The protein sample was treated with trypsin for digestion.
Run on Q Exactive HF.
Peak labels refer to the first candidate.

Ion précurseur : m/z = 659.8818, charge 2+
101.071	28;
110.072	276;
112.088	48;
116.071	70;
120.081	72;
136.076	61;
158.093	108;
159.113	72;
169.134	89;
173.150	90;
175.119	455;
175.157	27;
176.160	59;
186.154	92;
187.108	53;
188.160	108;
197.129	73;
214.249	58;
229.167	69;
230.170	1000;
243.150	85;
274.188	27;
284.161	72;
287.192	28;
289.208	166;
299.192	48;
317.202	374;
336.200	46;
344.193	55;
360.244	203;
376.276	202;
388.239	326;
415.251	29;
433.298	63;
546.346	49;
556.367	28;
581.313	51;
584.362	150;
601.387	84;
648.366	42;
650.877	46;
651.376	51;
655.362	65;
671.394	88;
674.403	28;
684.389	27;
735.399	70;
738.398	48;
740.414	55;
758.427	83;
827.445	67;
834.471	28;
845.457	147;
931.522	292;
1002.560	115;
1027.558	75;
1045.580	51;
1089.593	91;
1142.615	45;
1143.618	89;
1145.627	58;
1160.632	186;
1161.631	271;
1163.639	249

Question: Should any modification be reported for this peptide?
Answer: Yes, the peptide bears a TMT 6/10/11-plex tag on the N-terminus.

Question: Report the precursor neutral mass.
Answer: The value is 1317.749 Da, the product of (m/z − 1.00728) and 2.

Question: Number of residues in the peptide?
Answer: Residues: 11.

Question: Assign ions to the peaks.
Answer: y1 at 175.119; y2 at 274.188; y6 at 648.366; y7 at 735.399; y8 at 834.471; y9 at 931.522; y10 at 1002.560; b1 at 317.202; b2 at 388.239; b4 at 584.362; b5 at 671.394; b6 at 758.427; b7 at 845.457; b9 at 1045.580; y1-NH3 at 158.093; y3-NH3 at 344.193; b6-H2O at 740.414; b7-H2O at 827.445; b9-H2O at 1027.558; a1 at 289.208; a2 at 360.244; a4 at 556.367; parent-H2O++ at 650.877; VS-CO internal at 159.113; PV-CO internal at 169.134; VS internal at 187.108; PV internal at 197.129; PVS internal at 284.161; immonium R-NH3 at 112.088; tag ion at 230.170; parent-H2O++ isotope at 651.376

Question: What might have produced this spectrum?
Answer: (tmt)-SAPVSSSLSVR (confidence 99%)

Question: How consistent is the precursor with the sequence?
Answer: The theoretical m/z is 659.8800, which gives an error of +2.7 ppm.